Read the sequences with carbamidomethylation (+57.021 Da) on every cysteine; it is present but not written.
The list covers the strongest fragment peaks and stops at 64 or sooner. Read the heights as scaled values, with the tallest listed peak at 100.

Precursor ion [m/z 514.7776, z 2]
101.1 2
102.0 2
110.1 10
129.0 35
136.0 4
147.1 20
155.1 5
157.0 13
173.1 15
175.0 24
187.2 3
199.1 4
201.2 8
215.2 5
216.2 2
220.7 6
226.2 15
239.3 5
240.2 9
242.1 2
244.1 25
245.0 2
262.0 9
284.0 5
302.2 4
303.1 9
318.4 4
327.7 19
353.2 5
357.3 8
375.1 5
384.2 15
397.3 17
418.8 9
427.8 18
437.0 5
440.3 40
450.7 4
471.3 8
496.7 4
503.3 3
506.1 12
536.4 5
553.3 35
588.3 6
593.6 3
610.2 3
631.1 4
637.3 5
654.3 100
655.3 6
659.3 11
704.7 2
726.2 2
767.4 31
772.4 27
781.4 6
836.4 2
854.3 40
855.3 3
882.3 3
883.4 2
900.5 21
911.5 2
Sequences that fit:
1) SSSLTLHQR (0.50)
2) SSSLTIHQR (0.50)
The sequence fits with Ile and with Leu.
Measured neutral mass: 1027.541 Da
Assigned peaks for the first candidate: y2 303.1 | y3 440.3 | y4 553.3 | y5 654.3 | y5^2 327.7 | y6 767.4 | y6^2 384.2 | y8^2 471.3 | b3 262.0 | b4 375.1 | b7 726.2 | y5-NH3 637.3 | b3-H2O 244.1 | a2 147.1 | b2-H2O or y1-H2O 157.0 | b2 or y1 175.0 | y7-H2O^2 or b8-H2O^2 418.8 | y7^2 or b8^2 427.8 | y7 or b8 854.3 | imm H 110.1 | y5+i 655.3

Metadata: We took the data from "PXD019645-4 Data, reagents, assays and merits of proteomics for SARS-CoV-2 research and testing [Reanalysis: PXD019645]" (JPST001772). Spectral libraries for DIA and PRM assays of viral proteins were also generated. The digestion used trypsin. Mass spectrometer used: Orbitrap Fusion Lumos. Fragment tolerance: 0.5 m/z.